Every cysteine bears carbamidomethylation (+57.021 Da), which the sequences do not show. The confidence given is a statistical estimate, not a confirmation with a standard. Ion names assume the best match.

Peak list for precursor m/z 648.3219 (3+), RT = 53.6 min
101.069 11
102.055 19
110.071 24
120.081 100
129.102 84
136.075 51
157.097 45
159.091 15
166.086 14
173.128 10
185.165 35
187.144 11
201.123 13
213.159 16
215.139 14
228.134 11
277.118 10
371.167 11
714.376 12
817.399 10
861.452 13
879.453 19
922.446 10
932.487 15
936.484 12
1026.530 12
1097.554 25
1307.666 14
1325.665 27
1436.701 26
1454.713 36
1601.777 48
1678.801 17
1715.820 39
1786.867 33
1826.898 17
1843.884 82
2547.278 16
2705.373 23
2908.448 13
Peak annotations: y1 +F (166.086), y7 (879.453), y8 +F (1026.530), y9 +A (1097.554), y11 +EV (1325.665), y12 +E (1454.713), y13 +F (1601.777), y14 +N (1715.820), y15 +A (1786.867), y16 +G (1843.884), y16^2 (922.446), b2 +VG (157.097), b3 +A (228.134), b15 (1678.801), y7-H2O (861.452), y11-H2O (1307.666), y12-H2O (1436.701), a2 (129.102), int. FE (277.118), E immonium (102.055), F immonium (120.081)
Matches: {"VGANFEEVAFDEKKNVF": "confident, 99%"}
Modified residues: none
Calculated monoisotopic mass: 1941.9472 Da
Explained intensity: 67%
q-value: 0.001
Protein: Protein disulfide-isomerase (P4hb, P09103)
Position in protein: 375-391
Protein's organism: Mus musculus
Precursor neutral mass: 1941.944 Da
Order taken from the database: E7-V8, D11-N15

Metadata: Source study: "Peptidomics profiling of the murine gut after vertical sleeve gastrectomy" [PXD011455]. Sample species: Mus musculus. The study asks whether raised plasma GLP-1 and PYY after bariatric surgery come from changes in gut hormone production. Peptides were profiled in stomach, intestinal regions and pancreas of mice after vertical sleeve gastrectomy or sham surgery. Conditions of this sample: extract: 80% acetonitrile supernatant, HLB solid phase extraction, reduced and alkylated peptides. The analysis was done without digesting the sample with a protease. Measurements were performed with Q Exactive as the instrument.